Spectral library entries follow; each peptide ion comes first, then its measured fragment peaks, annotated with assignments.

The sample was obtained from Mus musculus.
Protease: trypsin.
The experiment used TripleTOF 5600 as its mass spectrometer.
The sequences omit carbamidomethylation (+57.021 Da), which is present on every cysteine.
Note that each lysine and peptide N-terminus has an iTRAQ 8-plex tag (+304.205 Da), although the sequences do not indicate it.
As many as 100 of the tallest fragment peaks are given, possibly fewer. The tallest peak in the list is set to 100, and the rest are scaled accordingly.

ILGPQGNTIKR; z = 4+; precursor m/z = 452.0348
110.0712 = 22
112.0842 = 4
127.0854 = 9
129.1005 = 5
132.0699 = 4
136.0775 = 5
139.0866 = 11
141.0923 = 12
141.0996 = 5
142.0986 = 4
143.1003 = 31
143.1102 = 13
145.1016 = 44
147.1072 = 13
149.1169 = 5
155.0810 = 5
157.0966 = 12
158.0794 = 7
158.0910 = 14 y1-17
159.1025 = 17
160.0875 = 100
161.1113 = 15
162.0951 = 22
163.0959 = 5
163.1105 = 18
166.1019 = 6
171.0582 = 7
172.1242 = 9
173.1209 = 4
174.1030 = 10
175.1180 = 24 y1
176.1131 = 9
188.1113 = 5
188.1517 = 8
201.1817 = 60
203.1828 = 17
205.1894 = 10
219.1917 = 23
221.1963 = 14
226.1188 = 7
229.1817 = 4
288.2027 = 12
304.2259 = 12
305.2081 = 25
305.2108 = 37 cleaved tag
323.2205 = 24
329.2253 = 5
347.2548 = 5
373.2453 = 4
384.1541 = 5
390.3005 = 17 a1
406.5761 = 4 y8^3+
418.2943 = 91 b1
440.2793 = 10
461.3004 = 6
500.3525 = 6
531.3687 = 7
531.3823 = 5 b2
581.3361 = 4
588.4029 = 10 b3
614.3556 = 4
615.3786 = 7
633.3708 = 4
688.4204 = 8
727.4454 = 5
737.5240 = 4
761.4233 = 4
799.4531 = 5
816.4614 = 6
850.5015 = 4
851.5305 = 5
853.5535 = 4
884.5817 = 4
905.5447 = 4
913.5159 = 6
913.5403 = 5
935.5585 = 8
935.6068 = 4 y5
957.5319 = 4
960.5635 = 6
961.5392 = 4
970.5341 = 8
970.5671 = 5
992.5989 = 6
992.6124 = 19 y6
992.6216 = 8
1031.6420 = 7
1048.6877 = 5
1049.6410 = 4
1056.5769 = 4
1103.6460 = 10 y7-17
1103.6852 = 4
1114.6335 = 5
1120.6720 = 17 y7
1192.7546 = 5
1208.7910 = 4
1210.7677 = 6
1217.7235 = 8 y8
1274.7368 = 16 y9
1352.8806 = 35
How sure: 98%

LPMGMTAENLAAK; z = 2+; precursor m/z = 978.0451
139.0872 = 4
141.0922 = 9
141.1028 = 4
143.1011 = 15
145.1046 = 12
147.1077 = 7
159.1008 = 4
160.0861 = 6
201.1046 = 3
201.1826 = 16
203.1837 = 7
205.1892 = 3
219.1928 = 10
221.1976 = 5
286.1259 = 4
304.2218 = 9
305.2111 = 18 cleaved tag
315.1326 = 3
330.1690 = 2
342.1620 = 2
389.1642 = 4
390.2991 = 20 a1
417.2913 = 6
418.2910 = 100 b1
419.3106 = 3
428.2000 = 2
440.2057 = 2
446.2042 = 3
451.3130 = 20 y1
483.2205 = 3
485.2346 = 2
490.2034 = 3
500.1987 = 5
515.3523 = 3 b2
518.2151 = 2
522.3531 = 19 y2
541.2878 = 2
561.2388 = 2
567.2860 = 2
569.2104 = 2
571.2411 = 5
586.2535 = 3
589.2478 = 3 int. PMGMTA
593.3854 = 10 y3
593.4133 = 3
618.3944 = 2 a3
646.3849 = 4 b3
656.2819 = 2
666.3847 = 2
672.2873 = 3
681.8466 = 2
690.3040 = 2
698.3679 = 2
700.2912 = 2
703.4059 = 6 b4
706.4647 = 6
706.4880 = 4 y4
718.2866 = 6
756.3195 = 2
806.4413 = 3
813.4240 = 2
820.5037 = 3
820.5321 = 5 y5
832.3406 = 6
834.4362 = 4 b5
867.4594 = 2
917.4897 = 2 b6-18
928.3801 = 2
935.4868 = 3 b6
945.0090 = 4
945.4102 = 6
949.5642 = 6 y6
969.0483 = 3 precursor-18^2+
971.4517 = 2
981.4121 = 2
998.4612 = 2
999.4284 = 3
1006.5155 = 3
1016.4505 = 4
1020.6125 = 4 y7
1021.5975 = 2
1070.4703 = 2
1087.4808 = 2
1103.6608 = 2
1121.6371 = 9 y8
1135.5791 = 4 b8
1216.6353 = 2
1233.5688 = 5
1233.6079 = 6
1249.5779 = 3
1249.6593 = 2
1252.6932 = 3 y9
1309.6918 = 6 y10
1309.7310 = 3
1319.6061 = 3
1362.7048 = 5 b10
1432.6851 = 5
1433.7462 = 5 b11
1440.7424 = 4 y11
1537.8024 = 6 y12
How sure: 99%

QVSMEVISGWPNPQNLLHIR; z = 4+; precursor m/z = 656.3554
101.0773 = 18
102.0550 = 13 Imm-E
104.0558 = 18
110.0697 = 16 Imm-H
136.0767 = 14
141.0957 = 20
143.1025 = 44
145.1063 = 18
147.1070 = 20
159.0922 = 42 Imm-W
159.1017 = 14
160.0843 = 24
163.1087 = 18
166.1027 = 16
167.0815 = 22
171.0558 = 22
175.1181 = 30 y1
187.0981 = 16
201.1806 = 36
203.1807 = 18
205.1910 = 14
212.1006 = 42
219.1947 = 40
221.1914 = 22
243.1365 = 26
255.0856 = 32
259.0944 = 18
305.2109 = 31 cleaved tag
314.1601 = 13
323.1478 = 14
323.2212 = 23
331.1404 = 18 int. SGW
348.1323 = 14
373.1990 = 12
389.2399 = 14
404.2819 = 36
416.2314 = 24
418.2931 = 30
419.2437 = 12
425.2597 = 40 y3
429.1927 = 12
432.2792 = 12
433.2666 = 90 b1
451.3167 = 84
504.3041 = 40
504.3604 = 12
505.3013 = 14
521.3286 = 13 y4-17
531.3715 = 14
532.3306 = 52 b2
538.3140 = 16
538.3386 = 20 y4
548.3650 = 19
564.4001 = 12
566.3369 = 38
601.3268 = 14
601.3575 = 66 b3-18
601.8419 = 12
603.3644 = 16
603.3859 = 12
604.3802 = 16
619.3645 = 49 b3
637.3717 = 16
638.3813 = 17
651.4296 = 22 y5
662.3910 = 14
701.4720 = 24
703.4075 = 20
704.3923 = 14
731.4247 = 32
731.4456 = 26
732.4007 = 14 b4-18
732.4329 = 59
750.4084 = 28 b4
750.4606 = 32
765.4604 = 32 y6
766.3940 = 14 y13^2+
776.4478 = 14
817.4540 = 12
844.5141 = 81
845.5319 = 26
851.4562 = 14 a5
862.4324 = 14 b5-17
879.4398 = 100 b5
879.4745 = 60
888.5184 = 20
893.5341 = 16 y7
958.6152 = 14
978.5150 = 38 b6
978.5453 = 14
990.5522 = 20
990.5782 = 83
990.5836 = 32 y8
1087.6506 = 28
1105.6398 = 12
1201.6493 = 26
1201.6846 = 74 y10
1201.7217 = 20
1216.6859 = 20
1444.7827 = 12 y12
How sure: 99%

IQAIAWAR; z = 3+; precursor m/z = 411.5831
101.0698 = 4 Imm-Q
110.0699 = 3
112.0817 = 3
130.0678 = 5
130.0960 = 5
132.0795 = 8
139.0864 = 8
141.0927 = 3
141.1070 = 4
143.1022 = 10
145.1046 = 13
147.1078 = 9
149.1184 = 9
154.0967 = 3
157.0971 = 4
157.1344 = 5
158.0928 = 8 y1-17
159.0917 = 14 Imm-W
160.0913 = 8
161.1125 = 6
162.0983 = 4
163.1123 = 4
165.1127 = 4
166.1012 = 3
172.1144 = 3
174.1294 = 28
175.1179 = 19 y1
175.1267 = 9
182.0922 = 3
185.1310 = 3
186.1302 = 3
187.0858 = 10
201.1824 = 12
203.1842 = 10
205.1898 = 8
213.1076 = 4
215.1230 = 3
219.1944 = 5
221.1932 = 5
223.2040 = 6
229.1267 = 6 y2-17
229.1389 = 5
230.1308 = 9
231.1494 = 100
242.1516 = 3
246.1553 = 8 y2
258.1253 = 11
259.1469 = 42
296.1600 = 4
304.2243 = 11
305.2104 = 38 cleaved tag
309.1619 = 5
355.2155 = 2
371.2975 = 3
372.2421 = 3
388.2774 = 2
390.2307 = 3
390.2942 = 7 a1
398.1814 = 7
415.2161 = 6 y3-17
418.2943 = 54 b1
419.2767 = 2
432.2315 = 21 y3
435.3286 = 4
451.2864 = 3
451.3125 = 36
461.2938 = 2
468.2599 = 2
490.2993 = 3
503.2718 = 46 y4
504.2619 = 9
506.3152 = 5
518.3353 = 4
518.3613 = 4 a2
519.3458 = 3
546.3490 = 25 b2
547.3662 = 5
564.3815 = 5
564.4131 = 10
572.3735 = 3
589.3879 = 4 a3
600.3574 = 2 b3-17
616.3579 = 13 y5
616.3991 = 2
617.3845 = 14 b3
617.4047 = 5
618.3671 = 2
621.3329 = 3
621.4290 = 5
687.3951 = 16 y6
687.4180 = 4
688.3835 = 3
689.3925 = 4
709.4539 = 8
709.4584 = 3
718.3824 = 9
797.4565 = 3
798.4292 = 9 y7-17
815.4543 = 5 y7
822.5511 = 14
How sure: 99%

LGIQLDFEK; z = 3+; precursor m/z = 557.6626
101.0714 = 4 Imm-Q
103.0538 = 3
129.0657 = 2
129.1013 = 3
130.0627 = 2
130.0862 = 2
131.1163 = 1
139.0858 = 3
141.0963 = 10
143.1004 = 10
143.1176 = 8 int. GI-28
145.0980 = 3
145.1096 = 8
147.1072 = 6
147.1184 = 2
149.1169 = 2
153.1085 = 2
157.0970 = 2
158.0815 = 2
159.1030 = 2
160.0872 = 3
161.1101 = 3
162.0962 = 1
163.1107 = 2
171.0590 = 3
171.1132 = 4 int. GI
175.0864 = 1
183.1126 = 1
187.1230 = 1
188.1100 = 1
196.1434 = 2
197.1276 = 5
201.1232 = 2 int. LD-28
201.1823 = 24
203.1832 = 12
205.1893 = 5
213.1370 = 1
214.1547 = 3 int. IQ-28
215.1219 = 4
217.0977 = 1
219.1931 = 16
221.1947 = 6
223.2022 = 3
225.1245 = 4
229.1194 = 4 int. LD
233.1326 = 2
235.1077 = 11 int. DF-28
242.1492 = 4 int. IQ
245.0970 = 1
249.1244 = 4 int. FE-28
257.1285 = 1
258.1456 = 3
263.1037 = 2 int. DF
277.1169 = 3 int. FE
298.1559 = 1
299.1689 = 2 int. GIQ
303.2182 = 1
304.2244 = 5
305.2102 = 14 cleaved tag
339.1663 = 3
340.1508 = 3
342.1555 = 2
342.2211 = 1
344.1611 = 2
357.1758 = 2 int. QLD
362.1717 = 1
390.2990 = 8 a1
417.2920 = 3
418.2943 = 43 b1
440.2802 = 3
447.3207 = 2 a2
450.3136 = 2
451.3141 = 37 y1
474.3127 = 6
475.3157 = 100 b2
496.2658 = 1
560.4055 = 16 a3
562.3441 = 9 y2-18
579.3553 = 1
580.3558 = 19 y2
587.3995 = 2
588.3979 = 42 b3
605.4248 = 3
677.3701 = 2
688.4679 = 4
701.3622 = 2
715.4617 = 2
716.4592 = 32 b4
726.4201 = 1
727.4253 = 12 y3
829.5336 = 2
829.5553 = 2 b5
842.4584 = 10 y4
927.5386 = 2 b6-17
937.5300 = 1 y5-18
944.5590 = 17 b6
944.5951 = 3
955.5244 = 4
955.5499 = 3 y5
1091.6486 = 1 b7
How sure: 99%